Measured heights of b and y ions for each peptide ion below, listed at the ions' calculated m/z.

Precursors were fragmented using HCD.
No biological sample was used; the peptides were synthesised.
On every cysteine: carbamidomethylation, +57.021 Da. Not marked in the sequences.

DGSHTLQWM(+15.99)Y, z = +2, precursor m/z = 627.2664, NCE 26
182.081 279 y1
329.117 570 y2
370.172 40 b7 2+
397.147 65 b4
463.212 411 b8 2+
515.196 365 y3
536.729 626 b9 2+
611.278 204 b6
643.254 39 y4
739.337 999 b7
857.386 8 y6
925.416 784 b8
1072.452 253 b9

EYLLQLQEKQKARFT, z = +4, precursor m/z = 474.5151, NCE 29
120.066 53 y1
267.134 8 y2
293.113 54 b2
311.687 18 y5 2+
375.716 15 y6 2+
379.212 14 y9 3+
406.197 35 b3
416.907 153 y10 3+
423.235 32 y3
439.764 104 y7 2+
459.593 266 y11 3+
467.929 13 b11 3+
491.608 44 b12 3+
494.272 119 y4
497.288 999 y12 3+
504.285 144 y8 2+
534.982 416 y13 3+
568.315 233 y9 2+
589.337 30 y14 3+
622.367 75 y5
624.857 932 y10 2+
647.340 8 b5
688.886 528 y11 2+
736.909 14 b12 2+
745.428 182 y12 2+
750.426 62 y6
801.970 8 y13 2+
878.521 17 y7
1007.563 23 y8
1135.622 8 y9

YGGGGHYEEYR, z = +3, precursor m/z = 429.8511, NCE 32
175.119 237 y1
221.092 76 b2
338.182 449 y2
448.698 405 y6 2+
467.225 202 y3
477.209 119 y7 2+
505.720 152 y8 2+
529.215 112 b6
534.231 281 y9 2+
562.741 901 y10 2+
596.267 446 y4
759.331 999 y5
896.390 84 y6
950.364 18 b9
953.411 31 y7
1010.433 22 y8

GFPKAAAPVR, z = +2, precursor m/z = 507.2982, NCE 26
175.119 21 y1
205.097 19 b2
302.150 6 b3
356.727 36 y7 2+
370.708 1 b8 2+
371.240 21 y3
405.253 999 y8 2+
430.245 5 b4
442.277 37 y4
478.787 15 y9 2+
501.282 30 b5
513.314 107 y5
572.319 14 b6
584.352 259 y6
643.356 8 b7
712.446 56 y7
809.499 89 y8
839.477 6 b9

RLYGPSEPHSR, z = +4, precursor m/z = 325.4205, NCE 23
175.119 241 y1
248.635 506 y4 2+
262.151 147 y2
270.192 999 b2
270.468 305 y7 3+
356.672 196 y6 2+
405.199 601 y7 2+
433.256 519 b3
433.709 265 y8 2+
490.277 334 b4
496.263 669 y4
625.305 181 y5
712.337 353 y6

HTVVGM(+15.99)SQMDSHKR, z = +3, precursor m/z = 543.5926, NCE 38
175.119 685 y1
239.114 999 b2
264.156 188 y4 2+
303.214 220 y2
338.182 174 b3
440.273 186 y3
494.272 518 b5
527.305 822 y4
641.308 219 b6
642.332 763 y5
773.372 770 y6
901.431 163 y7
988.463 388 y8

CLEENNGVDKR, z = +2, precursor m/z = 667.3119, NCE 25
175.119 265 y1
274.122 474 b2
303.214 999 y2
403.165 429 b3
587.297 299 y10 2+
802.417 358 y7
931.459 598 y8
1031.410 288 b9
1060.502 593 y9

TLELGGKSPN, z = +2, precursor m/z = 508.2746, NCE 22
133.061 36 y1
215.139 669 b2
230.114 127 y2
280.145 52 y6 2+
317.146 59 y3
336.687 6 y7 2+
344.182 660 b3
393.721 4 b8 2+
401.209 223 y8 2+
442.248 21 b9 2+
445.241 33 y4
457.266 281 b4
457.751 41 y9 2+
502.262 208 y5
514.287 76 b5
559.283 999 y6
571.309 12 b6
672.367 608 y7
699.404 23 b7
786.436 105 b8
801.410 790 y8
914.494 8 y9

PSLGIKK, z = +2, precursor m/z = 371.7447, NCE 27
147.113 271 y1
185.092 289 b2
275.208 207 y2
279.702 9 y5 2+
298.176 46 b3
298.692 4 b6 2+
323.218 17 y6 2+
355.198 215 b4
388.292 33 y3
445.313 268 y4
468.282 94 b5
558.397 415 y5
596.377 43 b6
645.429 999 y6

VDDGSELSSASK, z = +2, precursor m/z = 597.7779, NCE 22
147.113 38 y1
215.103 749 b2
234.145 102 y2
305.182 44 y3
330.130 240 b3
387.151 68 b4
392.214 150 y4
404.706 7 y8 2+
433.217 6 y9 2+
474.183 74 b5
479.246 343 y5
490.730 119 y10 2+
548.244 80 y11 2+
592.330 287 y6
603.226 94 b6
716.310 90 b7
721.373 303 y7
803.342 35 b8
808.405 205 y8
865.426 312 y9
890.374 10 b9
961.411 23 b10
980.453 999 y10
1048.443 20 b11
1095.480 454 y11

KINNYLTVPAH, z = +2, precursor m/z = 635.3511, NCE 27
156.077 733 y1
227.114 101 y2
242.186 35 b2
324.167 999 y3
356.229 23 b3
423.235 68 y4
424.237 15 b7 2+
470.272 13 b4
473.771 3 b8 2+
524.283 72 y5
571.304 10 y10 2+
633.336 44 b5
637.367 101 y6
746.420 51 b6
800.430 43 y7
847.467 45 b7
914.473 34 y8
946.536 307 b8
1028.516 91 y9
1043.588 16 b9
1114.625 141 b10
1141.600 33 y10

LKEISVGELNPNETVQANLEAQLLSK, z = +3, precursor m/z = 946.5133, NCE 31
147.113 249 y1
234.145 856 y2
242.186 319 b2
347.229 511 y3
371.229 408 b3
460.313 534 y4
484.313 299 b4
542.306 50 b10 2+
571.345 270 b5
588.372 344 y5
607.841 43 y11 2+
659.409 703 y6
670.413 412 b6
712.375 162 b13 2+
727.435 97 b7
762.899 127 b14 2+
788.451 789 y7
812.433 46 b15 2+
856.477 325 b8
877.968 189 y16 2+
901.535 440 y8
911.981 45 b17 2+
969.562 334 b9
1015.578 763 y9
1083.604 819 b10
1086.615 929 y10
1125.584 49 b21 2+
1177.614 59 y22 2+
1214.674 999 y11
1294.700 132 b12
1313.742 310 y12
1414.790 211 y13
1423.743 81 b13
1524.790 77 b14
1623.859 87 b15

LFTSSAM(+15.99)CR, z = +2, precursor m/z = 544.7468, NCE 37
175.119 196 y1
261.160 456 b2
277.115 20 y4 2+
335.150 166 y2
362.207 71 b3
482.185 145 y3
553.222 220 y4
640.254 414 y5
727.286 609 y6
828.334 999 y7
975.402 117 y8

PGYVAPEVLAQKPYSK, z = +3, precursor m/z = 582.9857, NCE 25
147.113 87 y1
155.081 410 b2
199.108 23 y3 2+
234.145 85 y2
318.145 445 b3
375.711 33 y6 2+
397.208 111 y3
411.229 152 y7 2+
417.213 271 b4
467.771 217 y8 2+
488.250 375 b5
494.261 324 y4
517.306 204 y9 2+
622.356 173 y5
630.353 999 y11 2+
665.872 986 y12 2+
714.346 392 b7
715.406 514 y13 2+
750.414 253 y6
796.938 476 y14 2+
813.414 401 b8
821.452 484 y7
825.448 849 y15 2+
926.498 65 b9
934.536 200 y8
997.535 28 b10
1033.604 53 y9
1259.699 98 y11